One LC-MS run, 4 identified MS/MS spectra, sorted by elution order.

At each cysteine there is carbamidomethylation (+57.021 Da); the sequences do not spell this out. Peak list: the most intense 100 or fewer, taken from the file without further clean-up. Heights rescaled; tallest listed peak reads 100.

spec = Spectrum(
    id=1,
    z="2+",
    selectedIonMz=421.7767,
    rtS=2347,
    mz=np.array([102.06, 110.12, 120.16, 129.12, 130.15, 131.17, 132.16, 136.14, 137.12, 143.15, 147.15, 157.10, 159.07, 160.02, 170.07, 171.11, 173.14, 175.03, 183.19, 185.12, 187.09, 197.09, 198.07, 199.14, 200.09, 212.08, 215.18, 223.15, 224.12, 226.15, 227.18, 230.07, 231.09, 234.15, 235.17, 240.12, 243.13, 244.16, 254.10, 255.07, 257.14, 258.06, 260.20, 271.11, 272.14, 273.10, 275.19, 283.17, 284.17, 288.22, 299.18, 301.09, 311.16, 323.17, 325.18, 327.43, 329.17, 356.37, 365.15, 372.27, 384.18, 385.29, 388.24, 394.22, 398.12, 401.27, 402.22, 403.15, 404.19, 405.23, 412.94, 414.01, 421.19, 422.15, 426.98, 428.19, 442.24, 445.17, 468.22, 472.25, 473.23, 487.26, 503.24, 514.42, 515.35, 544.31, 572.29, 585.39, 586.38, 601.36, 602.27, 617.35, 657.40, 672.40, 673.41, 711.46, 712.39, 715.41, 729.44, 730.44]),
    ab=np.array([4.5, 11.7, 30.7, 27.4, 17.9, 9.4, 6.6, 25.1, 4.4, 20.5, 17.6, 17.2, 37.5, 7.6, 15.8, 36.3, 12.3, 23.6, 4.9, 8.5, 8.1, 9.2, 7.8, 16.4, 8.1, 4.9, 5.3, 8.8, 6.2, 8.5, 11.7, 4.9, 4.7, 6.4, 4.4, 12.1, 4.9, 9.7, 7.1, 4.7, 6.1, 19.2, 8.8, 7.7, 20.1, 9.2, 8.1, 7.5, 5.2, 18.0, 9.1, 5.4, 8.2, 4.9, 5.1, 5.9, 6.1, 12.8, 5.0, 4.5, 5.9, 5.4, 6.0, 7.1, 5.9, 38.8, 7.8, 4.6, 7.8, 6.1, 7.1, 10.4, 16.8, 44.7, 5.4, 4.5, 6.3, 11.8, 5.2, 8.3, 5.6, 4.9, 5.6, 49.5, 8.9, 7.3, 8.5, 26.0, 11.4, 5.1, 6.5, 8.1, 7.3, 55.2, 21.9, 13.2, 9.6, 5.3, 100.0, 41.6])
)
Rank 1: LGSALLIR (very high)
Precursor error: +0.4 ppm
Peak labels:
729.44 → y7
672.40 → y6
514.42 → y4
730.44 → y7 isotope
401.27 → y3
171.11 → b2
585.39 → y5
175.03 → y1
673.41 → y6 isotope
143.15 → a2
258.06 → b3
288.22 → y2
157.10 → y1-H2O
711.46 → y7-H2O
240.12 → b3-H2O
586.38 → y5 isotope
515.35 → y4 isotope
311.16 → b4-H2O
402.22 → y3 isotope
271.11 → y2-NH3
442.24 → b5
329.17 → b4
230.07 → a3

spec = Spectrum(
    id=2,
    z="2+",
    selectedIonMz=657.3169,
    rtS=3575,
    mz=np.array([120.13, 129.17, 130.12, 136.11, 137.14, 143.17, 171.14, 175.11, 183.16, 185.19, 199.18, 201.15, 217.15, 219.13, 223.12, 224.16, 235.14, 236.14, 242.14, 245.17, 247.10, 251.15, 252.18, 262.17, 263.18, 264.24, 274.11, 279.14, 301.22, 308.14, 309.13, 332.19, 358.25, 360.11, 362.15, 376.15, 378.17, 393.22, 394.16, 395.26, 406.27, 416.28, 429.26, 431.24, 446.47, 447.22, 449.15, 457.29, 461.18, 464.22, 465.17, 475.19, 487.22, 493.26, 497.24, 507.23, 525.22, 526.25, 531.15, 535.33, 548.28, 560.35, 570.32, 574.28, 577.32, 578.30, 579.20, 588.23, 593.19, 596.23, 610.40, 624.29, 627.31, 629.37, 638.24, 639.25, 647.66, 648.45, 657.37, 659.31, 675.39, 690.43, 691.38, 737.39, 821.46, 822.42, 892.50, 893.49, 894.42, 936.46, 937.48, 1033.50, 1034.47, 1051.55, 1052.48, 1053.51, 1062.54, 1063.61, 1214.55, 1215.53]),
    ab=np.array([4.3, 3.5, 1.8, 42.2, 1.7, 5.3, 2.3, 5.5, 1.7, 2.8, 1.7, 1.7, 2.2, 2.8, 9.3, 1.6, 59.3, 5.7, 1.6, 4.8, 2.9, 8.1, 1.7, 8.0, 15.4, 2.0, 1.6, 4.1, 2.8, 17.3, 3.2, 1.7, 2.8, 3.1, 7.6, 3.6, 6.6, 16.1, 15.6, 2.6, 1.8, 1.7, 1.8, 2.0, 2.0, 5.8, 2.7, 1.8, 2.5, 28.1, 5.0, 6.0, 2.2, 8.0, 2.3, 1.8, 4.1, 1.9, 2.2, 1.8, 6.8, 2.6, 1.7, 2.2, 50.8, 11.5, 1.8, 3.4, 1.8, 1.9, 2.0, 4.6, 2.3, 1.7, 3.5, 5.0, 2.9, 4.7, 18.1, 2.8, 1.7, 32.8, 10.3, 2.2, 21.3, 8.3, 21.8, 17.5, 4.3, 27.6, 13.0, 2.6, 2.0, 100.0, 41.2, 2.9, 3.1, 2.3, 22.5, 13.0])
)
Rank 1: VYDDMILAMSR (very high)
Precursor error: +2.8 ppm
Peak labels:
1051.55 → y9
235.14 → a2
577.32 → y5
136.11 → imm Y
690.43 → y6
464.22 → y4
936.46 → y8
1214.55 → y10
821.46 → y7
393.22 → y3
263.18 → b2
937.48 → y8 isotope
1215.53 → y10 isotope
578.30 → y5 isotope
691.38 → y6 isotope
822.42 → y7 isotope
493.26 → b4
262.17 → y2
378.17 → b3
475.19 → b4-H2O
447.22 → y4-NH3
175.11 → y1
648.45 → p-H2O²⁺
624.29 → b5
376.15 → y3-NH3
360.11 → b3-H2O
560.35 → y5-NH3
1033.50 → y9-H2O
737.39 → b6

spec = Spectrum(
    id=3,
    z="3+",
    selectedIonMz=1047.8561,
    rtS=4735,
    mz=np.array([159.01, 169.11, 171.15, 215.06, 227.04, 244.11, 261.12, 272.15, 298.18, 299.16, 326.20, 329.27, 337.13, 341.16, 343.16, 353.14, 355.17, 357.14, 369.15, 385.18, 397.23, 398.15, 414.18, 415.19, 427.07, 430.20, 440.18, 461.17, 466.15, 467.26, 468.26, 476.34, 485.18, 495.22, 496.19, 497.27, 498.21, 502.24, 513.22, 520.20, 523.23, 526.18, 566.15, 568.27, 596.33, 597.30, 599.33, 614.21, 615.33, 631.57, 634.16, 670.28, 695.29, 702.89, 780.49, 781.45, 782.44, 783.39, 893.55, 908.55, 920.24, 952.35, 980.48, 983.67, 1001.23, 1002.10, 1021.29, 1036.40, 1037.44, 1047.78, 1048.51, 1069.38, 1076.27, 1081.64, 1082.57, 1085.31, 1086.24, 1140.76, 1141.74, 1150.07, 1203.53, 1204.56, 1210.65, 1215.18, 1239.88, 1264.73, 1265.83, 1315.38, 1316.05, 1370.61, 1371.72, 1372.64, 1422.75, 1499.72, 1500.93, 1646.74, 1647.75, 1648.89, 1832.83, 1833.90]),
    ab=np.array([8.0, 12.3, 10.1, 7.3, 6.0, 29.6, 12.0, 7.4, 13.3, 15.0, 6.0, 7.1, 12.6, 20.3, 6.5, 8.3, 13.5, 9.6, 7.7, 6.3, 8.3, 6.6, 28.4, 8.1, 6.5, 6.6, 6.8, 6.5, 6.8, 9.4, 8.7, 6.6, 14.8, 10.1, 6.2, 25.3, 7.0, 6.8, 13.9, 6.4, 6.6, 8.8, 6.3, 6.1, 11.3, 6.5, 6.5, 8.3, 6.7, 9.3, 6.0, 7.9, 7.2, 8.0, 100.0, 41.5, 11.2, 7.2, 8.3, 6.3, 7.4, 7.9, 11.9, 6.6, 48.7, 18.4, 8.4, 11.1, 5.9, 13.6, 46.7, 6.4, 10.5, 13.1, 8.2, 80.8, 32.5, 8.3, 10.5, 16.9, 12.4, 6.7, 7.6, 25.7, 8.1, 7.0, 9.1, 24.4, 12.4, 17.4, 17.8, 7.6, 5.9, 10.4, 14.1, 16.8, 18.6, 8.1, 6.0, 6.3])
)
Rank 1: GLQDVTVMEPAPAWFECETSIPSVRPPK (very high)
Precursor error: +4.9 ppm
Peak labels:
780.49 → y7
1085.31 → y19²⁺
1001.23 → y17²⁺
781.45 → y7 isotope
244.11 → y2
414.18 → b4
1215.18 → y21²⁺
497.27 → y4
1315.38 → y23²⁺
341.16 → y3
1647.75 → y14 isotope
1371.72 → y12 isotope
1370.61 → y12
1646.74 → y14
299.16 → b3
485.18 → a5
513.22 → b5
1081.64 → y10 or b19²⁺
980.48 → y9
596.33 → y5
1036.40 → y18²⁺
1499.72 → y13
495.22 → b5-H2O
171.15 → b2 or y3²⁺
357.14 → b7²⁺
893.55 → y8
1140.76 → y20-H2O²⁺
614.21 → b6
415.19 → b4 isotope
159.01 → imm W
952.35 → y16²⁺
1210.65 → y11
695.29 → b7-H2O
498.21 → y4 isotope
1833.90 → y15 isotope
227.04 → y2-NH3
1832.83 → y15

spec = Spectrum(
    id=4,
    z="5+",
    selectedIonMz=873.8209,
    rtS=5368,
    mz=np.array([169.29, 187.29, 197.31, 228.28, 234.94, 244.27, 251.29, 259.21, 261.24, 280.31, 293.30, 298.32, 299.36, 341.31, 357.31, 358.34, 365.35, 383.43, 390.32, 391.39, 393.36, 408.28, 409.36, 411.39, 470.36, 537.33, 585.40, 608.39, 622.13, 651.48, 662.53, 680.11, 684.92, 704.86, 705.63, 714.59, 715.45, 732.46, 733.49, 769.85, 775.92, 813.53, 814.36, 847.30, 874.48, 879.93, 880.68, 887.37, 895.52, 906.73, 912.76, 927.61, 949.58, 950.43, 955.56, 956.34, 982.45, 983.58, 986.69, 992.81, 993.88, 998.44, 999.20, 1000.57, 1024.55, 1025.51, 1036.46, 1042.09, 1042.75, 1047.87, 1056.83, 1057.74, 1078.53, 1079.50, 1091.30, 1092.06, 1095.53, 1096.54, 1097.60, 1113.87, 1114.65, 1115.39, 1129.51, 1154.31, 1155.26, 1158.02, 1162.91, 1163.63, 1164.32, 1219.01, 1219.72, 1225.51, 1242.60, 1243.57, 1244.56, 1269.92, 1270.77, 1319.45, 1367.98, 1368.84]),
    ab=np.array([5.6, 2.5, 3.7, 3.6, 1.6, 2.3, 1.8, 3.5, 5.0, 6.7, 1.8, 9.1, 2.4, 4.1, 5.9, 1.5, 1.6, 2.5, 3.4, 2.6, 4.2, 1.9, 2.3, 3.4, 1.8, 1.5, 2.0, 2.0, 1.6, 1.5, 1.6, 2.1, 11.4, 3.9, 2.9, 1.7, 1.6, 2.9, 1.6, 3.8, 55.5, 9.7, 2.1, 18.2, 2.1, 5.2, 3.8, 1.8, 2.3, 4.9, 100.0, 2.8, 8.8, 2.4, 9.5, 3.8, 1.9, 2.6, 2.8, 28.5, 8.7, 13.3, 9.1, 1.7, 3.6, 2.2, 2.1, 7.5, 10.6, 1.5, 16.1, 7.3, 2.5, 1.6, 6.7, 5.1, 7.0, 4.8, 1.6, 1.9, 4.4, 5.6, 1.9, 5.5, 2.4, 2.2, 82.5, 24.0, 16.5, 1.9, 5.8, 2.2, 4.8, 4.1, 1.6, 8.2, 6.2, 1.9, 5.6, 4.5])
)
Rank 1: LNEIDFYEAFMEEPVTIPDKPNSEEEIVNFVEEHRR (very high)
Precursor error: +2.2 ppm
Peak labels:
1162.91 → y19²⁺
992.81 → y16²⁺ or y25-NH3³⁺
1056.83 → y17²⁺
998.44 → y25³⁺
813.53 → y20³⁺
955.56 → y7-NH3 or y24³⁺
949.58 → y24-H2O³⁺ or y24-NH3³⁺
1269.92 → y21²⁺
1095.53 → b9
357.31 → b3
1367.98 → y23²⁺
1242.60 → b10
1096.54 → b9 isotope
1243.57 → b10 isotope
228.28 → b2
1024.55 → b8
732.46 → b6
1078.53 → b9-NH3
895.52 → b7
1025.51 → b8 isotope
1225.51 → b10-NH3
1079.50 → b9-NH3 isotope
733.49 → b6 isotope
358.34 → b3 isotope

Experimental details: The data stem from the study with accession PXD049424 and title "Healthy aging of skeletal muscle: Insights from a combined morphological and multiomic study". Sampled organism(s): Homo sapiens. Sample details: material: skeletal muscle biopsy; clinical group: healthy (no neuromuscular disorder); extract: whole tissue protein lysate, tryptic digest. Peptides were generated by digestion with trypsin. The measurements used Orbitrap Fusion Lumos as the mass spectrometer and HCD for fragmentation. Expect fragment mass errors of up to 0.5 m/z.